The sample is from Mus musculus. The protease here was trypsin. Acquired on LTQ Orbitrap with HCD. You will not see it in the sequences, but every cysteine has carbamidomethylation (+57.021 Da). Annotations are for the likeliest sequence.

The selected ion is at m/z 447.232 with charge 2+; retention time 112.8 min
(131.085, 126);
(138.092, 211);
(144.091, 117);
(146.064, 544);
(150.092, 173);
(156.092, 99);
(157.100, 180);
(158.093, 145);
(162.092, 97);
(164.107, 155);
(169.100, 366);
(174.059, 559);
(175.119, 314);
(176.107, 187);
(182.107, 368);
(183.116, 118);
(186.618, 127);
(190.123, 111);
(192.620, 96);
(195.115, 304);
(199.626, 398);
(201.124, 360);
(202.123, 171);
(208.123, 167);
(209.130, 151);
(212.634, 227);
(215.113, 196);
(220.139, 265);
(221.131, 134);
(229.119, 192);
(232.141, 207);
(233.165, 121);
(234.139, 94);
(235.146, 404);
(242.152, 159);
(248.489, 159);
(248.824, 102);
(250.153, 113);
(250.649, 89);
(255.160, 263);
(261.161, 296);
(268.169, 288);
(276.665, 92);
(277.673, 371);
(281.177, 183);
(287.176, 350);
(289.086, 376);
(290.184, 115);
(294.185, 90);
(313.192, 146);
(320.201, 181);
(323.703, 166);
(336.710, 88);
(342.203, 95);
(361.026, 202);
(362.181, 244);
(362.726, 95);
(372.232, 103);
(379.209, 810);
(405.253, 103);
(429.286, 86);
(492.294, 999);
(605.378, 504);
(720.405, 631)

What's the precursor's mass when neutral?
892.449 Da. Working: subtract the proton mass 1.00728 from the m/z, then multiply by 2.

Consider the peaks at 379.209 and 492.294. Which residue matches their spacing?
Delta = 113.085; match: leucine or isoleucine (L/I) (residue mass 113.084).

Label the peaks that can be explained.
175.12 y1+, 232.14 y2+, 379.21 y3+, 492.29 y4+, 605.38 y5+, 720.41 y6+, 174.06 b1+, 289.09 b2+, 158.09 y1-NH3+, 215.11 y2-NH3+, 362.18 y3-NH3+, 146.06 a1+, 342.20 internal-DLL

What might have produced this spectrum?
* [+42.0106]-MDLLFGR (99%)